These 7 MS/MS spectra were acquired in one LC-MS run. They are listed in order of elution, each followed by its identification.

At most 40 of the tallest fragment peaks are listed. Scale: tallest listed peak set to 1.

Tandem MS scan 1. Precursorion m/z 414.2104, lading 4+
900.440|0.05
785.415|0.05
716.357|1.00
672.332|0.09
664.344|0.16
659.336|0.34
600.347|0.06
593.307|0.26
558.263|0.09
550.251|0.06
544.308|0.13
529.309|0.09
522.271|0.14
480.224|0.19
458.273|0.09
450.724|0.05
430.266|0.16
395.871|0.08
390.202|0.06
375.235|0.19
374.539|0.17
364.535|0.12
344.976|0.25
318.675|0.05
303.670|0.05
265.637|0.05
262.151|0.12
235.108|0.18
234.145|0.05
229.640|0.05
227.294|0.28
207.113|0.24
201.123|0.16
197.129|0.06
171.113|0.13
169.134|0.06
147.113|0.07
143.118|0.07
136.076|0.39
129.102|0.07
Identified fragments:
147.113: y1 +K
672.332: y6
785.415: y7 +I
900.440: y8 +D
450.724: y8 2+
558.263: b5
129.102: y1-H2O
201.123: y2-NH3
Sequence: GERQSPVDIDTHTAK, 0.90
Calculated mass: 1652.8118 Da
Mass error: +0.4 ppm
Matched intensity: 11%
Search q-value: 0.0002
Protein: Carbonic anhydrase 2 (CA2, P00918)
Stretches of unproven order: G1-S5, P6-V7, D10-A14

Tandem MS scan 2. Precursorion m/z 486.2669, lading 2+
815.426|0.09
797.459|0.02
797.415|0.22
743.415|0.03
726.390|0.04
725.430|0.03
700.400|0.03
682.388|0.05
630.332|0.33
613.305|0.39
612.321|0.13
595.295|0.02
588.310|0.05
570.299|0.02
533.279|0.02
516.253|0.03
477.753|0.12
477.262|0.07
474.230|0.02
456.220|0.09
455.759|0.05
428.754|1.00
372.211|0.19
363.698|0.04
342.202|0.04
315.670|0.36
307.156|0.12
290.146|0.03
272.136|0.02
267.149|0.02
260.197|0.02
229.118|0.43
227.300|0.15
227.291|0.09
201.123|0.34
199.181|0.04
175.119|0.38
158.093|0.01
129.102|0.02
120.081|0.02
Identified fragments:
175.119: y1 +R
290.146: y2 +D
533.279: y4 +SR
630.332: y5 +P
315.670: y5 2+
743.415: y6 +L
372.211: y6 2+
428.754: y7 2+ +L
229.118: b2 +DL
342.202: b3 +L
682.388: b6 +PSR
797.415: b7 +D
158.093: y1-NH3
272.136: y2-H2O
516.253: y4-NH3
612.321: y5-H2O
613.305: y5-NH3
307.156: y5-NH3 2+
726.390: y6-NH3
363.698: y6-NH3 2+
201.123: a2
477.262: p-H2O 2+
477.753: p-NH3 2+
456.220: int PSRD
Sequence: DLLPSRDR, 0.99
Calculated mass: 970.5196 Da
Mass error: -0.4 ppm
Matched intensity: 87%
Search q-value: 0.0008
Protein: Fibrinogen alpha chain (FGA, P02671)
Stretches of unproven order: S5-R6

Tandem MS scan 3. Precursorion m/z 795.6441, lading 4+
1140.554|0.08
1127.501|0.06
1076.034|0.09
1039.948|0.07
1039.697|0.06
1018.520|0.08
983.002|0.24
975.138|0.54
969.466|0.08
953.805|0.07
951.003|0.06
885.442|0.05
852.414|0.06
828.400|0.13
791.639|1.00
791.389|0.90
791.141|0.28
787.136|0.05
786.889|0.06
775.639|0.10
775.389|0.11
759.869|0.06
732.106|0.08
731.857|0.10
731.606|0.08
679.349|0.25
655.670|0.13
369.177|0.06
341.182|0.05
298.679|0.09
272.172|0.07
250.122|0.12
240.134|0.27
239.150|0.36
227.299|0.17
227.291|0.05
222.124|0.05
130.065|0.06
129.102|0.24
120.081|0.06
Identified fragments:
759.869: y13 2+
828.400: y14 2+ +H
983.002: y17 2+ +PVI
655.670: y17 3+
1018.520: y18 2+ +A
679.349: y18 3+
1076.034: y19 2+ +D
1140.554: y20 2+ +E
852.414: y22 3+ +FQ
885.442: y23 3+ +V
975.138: y26 3+ +PDG
731.606: y26 4+
129.102: y1-H2O
951.003: y17-CH4SO 2+
239.150: b2-H2O
240.134: b2-NH3
120.081: b2-H2O 2+
1127.501: b10-NH3
791.141: p-H2O 4+
791.389: p-NH3 4+
341.182: int KPD
369.177: int PDGV
731.857: y26 4+ isotope
732.106: y26 4+ 2nd isotope
791.639: p-NH3 4+ isotope
Sequence: QKPDGVFQEDAPVIHQEM[+15.9949]IGGLRNNNEK, 0.90
Calculated mass: 3178.5466 Da
Mass error: +0.2 ppm
Matched intensity: 82%
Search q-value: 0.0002
Protein: Complement C3 (C3, P01024)
Stretches of unproven order: Q1-K2, P3-G5, F7-Q8, P12-I14, Q16-K28

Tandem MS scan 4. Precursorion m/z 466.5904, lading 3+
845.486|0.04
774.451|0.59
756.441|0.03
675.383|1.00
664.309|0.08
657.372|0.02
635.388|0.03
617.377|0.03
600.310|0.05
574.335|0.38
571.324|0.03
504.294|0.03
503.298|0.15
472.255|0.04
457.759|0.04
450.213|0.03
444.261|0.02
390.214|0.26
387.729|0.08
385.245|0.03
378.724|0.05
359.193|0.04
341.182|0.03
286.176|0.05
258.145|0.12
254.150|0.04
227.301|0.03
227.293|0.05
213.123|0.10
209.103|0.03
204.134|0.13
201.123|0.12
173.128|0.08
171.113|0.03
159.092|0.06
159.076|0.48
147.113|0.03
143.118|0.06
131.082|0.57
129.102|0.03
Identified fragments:
450.213: y3 +M[+15.9949]QR
664.309: y5 +DV
209.103: b2 +AH
635.388: b6
600.310: y5-CH4SO
504.294: b5-H2O
617.377: b6-H2O
Sequence: AHLLSLVDVM[+15.9949]QR, 0.90
Calculated mass: 1396.7497 Da
Mass error: -0.2 ppm
Matched intensity: 6%
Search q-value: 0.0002
Protein: von Willebrand factor (VWF, P04275)
Stretches of unproven order: A1-H2, L3-L6, D8-V9, M10-R12

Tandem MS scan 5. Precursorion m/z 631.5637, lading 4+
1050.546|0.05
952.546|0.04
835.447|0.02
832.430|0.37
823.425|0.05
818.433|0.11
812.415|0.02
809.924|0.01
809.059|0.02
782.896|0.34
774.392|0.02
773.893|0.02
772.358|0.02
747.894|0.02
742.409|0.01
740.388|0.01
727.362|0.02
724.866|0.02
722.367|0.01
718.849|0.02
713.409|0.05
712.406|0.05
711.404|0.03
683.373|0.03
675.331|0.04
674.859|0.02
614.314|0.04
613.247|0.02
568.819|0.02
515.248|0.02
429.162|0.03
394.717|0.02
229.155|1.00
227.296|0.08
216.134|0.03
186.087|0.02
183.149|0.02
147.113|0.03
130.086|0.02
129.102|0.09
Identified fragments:
147.113: y1 +K
952.546: y8
683.373: y13 2+
747.894: y14 2+ +E
812.415: y15 2+ +E
772.358: b7
130.086: y1-NH3
674.859: y13-NH3 2+
129.102: a2
Sequence: VGDRNTEQEEGGEAVHEVEVVIK, 0.90
Calculated mass: 2522.2249 Da
Mass error: +0.3 ppm
Matched intensity: 9%
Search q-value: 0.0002
Protein: Coagulation factor X (F10, P00742)
Stretches of unproven order: V1-E7, G11-V15, H16-I22

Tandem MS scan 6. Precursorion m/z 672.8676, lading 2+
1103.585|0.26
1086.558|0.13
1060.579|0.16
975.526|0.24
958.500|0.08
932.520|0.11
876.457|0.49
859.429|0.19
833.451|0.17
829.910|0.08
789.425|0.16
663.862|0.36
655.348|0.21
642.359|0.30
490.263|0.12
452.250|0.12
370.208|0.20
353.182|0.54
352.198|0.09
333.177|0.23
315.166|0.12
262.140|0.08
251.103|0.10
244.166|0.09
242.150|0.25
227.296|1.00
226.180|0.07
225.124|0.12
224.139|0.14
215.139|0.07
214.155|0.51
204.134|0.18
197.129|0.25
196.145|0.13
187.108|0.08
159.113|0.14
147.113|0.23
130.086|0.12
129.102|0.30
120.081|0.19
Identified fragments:
147.113: y1 +K
975.526: y9
1103.585: y10 +Q
242.150: b2 +QL
370.208: b3 +Q
642.359: b6 +SGK
129.102: y1-H2O
130.086: y1-NH3
958.500: y9-NH3
1086.558: y10-NH3
224.139: b2-H2O
225.124: b2-NH3
353.182: b3-NH3
214.155: a2
663.862: p-H2O 2+
Sequence: QLQSGKALADWK, 0.85
Calculated mass: 1343.7197 Da
Mass error: +0.7 ppm
Matched intensity: 45%
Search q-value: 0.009
Protein: Myosin-15 (MYH15, Q9Y2K3)
Stretches of unproven order: Q1-L2, S4-K6, A7-W11

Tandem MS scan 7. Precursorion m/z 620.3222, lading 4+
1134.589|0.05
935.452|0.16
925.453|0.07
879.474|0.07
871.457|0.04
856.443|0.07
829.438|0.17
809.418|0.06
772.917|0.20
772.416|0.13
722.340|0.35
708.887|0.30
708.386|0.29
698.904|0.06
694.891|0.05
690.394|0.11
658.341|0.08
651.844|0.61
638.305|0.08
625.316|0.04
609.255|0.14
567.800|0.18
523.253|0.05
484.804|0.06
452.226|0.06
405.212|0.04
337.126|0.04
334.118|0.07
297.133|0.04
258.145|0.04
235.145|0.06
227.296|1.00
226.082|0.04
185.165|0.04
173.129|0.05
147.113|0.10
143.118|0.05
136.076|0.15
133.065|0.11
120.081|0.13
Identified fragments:
147.113: y1 +K
609.255: y5
722.340: y6 +L
935.452: y8 +NV
1134.589: b10
567.800: b10 2+
651.844: b12 2+ +PA
708.386: b13 2+ +I
772.416: b14 2+ +Q
829.438: b15 2+ +N
258.145: y2-H2O
658.341: y6-CH4SO
871.457: y8-CH4SO
523.253: y9-H2O 2+
708.887: b13 2+ isotope
772.917: b14 2+ isotope
Sequence: RLEGELVAHEPAIQNVLDM[+15.9949]AEK, 0.90
Calculated mass: 2477.2584 Da
Mass error: +0.5 ppm
Matched intensity: 53%
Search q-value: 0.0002
Protein: Spectrin alpha chain, erythrocytic 1 (SPTA1, P02549)
Stretches of unproven order: R1-E10, P11-A12, D18-E21

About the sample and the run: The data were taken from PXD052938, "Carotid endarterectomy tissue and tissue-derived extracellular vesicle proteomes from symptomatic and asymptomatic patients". Species: Homo sapiens. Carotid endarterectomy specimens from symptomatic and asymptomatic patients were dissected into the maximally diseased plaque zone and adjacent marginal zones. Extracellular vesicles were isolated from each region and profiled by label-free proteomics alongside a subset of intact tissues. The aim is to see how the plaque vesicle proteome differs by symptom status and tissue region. The digestion used trypsin. The mass spectrometer used was Orbitrap Exploris 480, with HCD as the fragmentation method.